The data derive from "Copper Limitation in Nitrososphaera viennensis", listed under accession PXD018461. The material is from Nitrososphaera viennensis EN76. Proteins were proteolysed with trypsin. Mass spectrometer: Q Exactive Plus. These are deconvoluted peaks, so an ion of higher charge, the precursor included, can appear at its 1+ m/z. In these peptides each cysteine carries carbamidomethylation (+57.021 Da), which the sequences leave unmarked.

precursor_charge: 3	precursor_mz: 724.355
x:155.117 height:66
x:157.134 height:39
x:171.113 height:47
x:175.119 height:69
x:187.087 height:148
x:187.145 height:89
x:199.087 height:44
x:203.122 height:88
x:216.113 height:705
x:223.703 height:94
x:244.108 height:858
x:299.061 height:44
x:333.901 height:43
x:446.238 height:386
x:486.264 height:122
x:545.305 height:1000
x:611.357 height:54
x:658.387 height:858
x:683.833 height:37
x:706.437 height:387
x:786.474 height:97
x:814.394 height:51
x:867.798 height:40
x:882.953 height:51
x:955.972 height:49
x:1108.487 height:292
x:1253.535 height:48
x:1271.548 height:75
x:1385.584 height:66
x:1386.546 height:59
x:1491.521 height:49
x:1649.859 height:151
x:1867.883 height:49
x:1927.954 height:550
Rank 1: GWYDLSRDDYNKLVSSPR - very high, 99%
Monoisotopic mass: 2170.0443 Da | Matched intensity: 77% | Bonds covered: 10 of 17 | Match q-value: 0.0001 | Protein match: Putative AAA+ ATPase associated with various cellular activities (NVIE_006870, A0A060HNY1) | Species: Nitrososphaera viennensis | Precursor neutral mass: 2170.043 Da | Residues the ladder does not order: G1-W2, L5-D9, S15-P17
Peaks accounted for: 545.31 = y5, 244.11 = b2, 658.39 = y6, 216.11 = a2, 1927.95 = y16, 446.24 = y4, 1108.49 = b9, 1649.86 = y14, 786.47 = y7, 1271.55 = b10, 175.12 = y1, 1385.58 = b11, 882.95 = y15++, 955.97 = y16-NH3++, 1253.54 = b10-H2O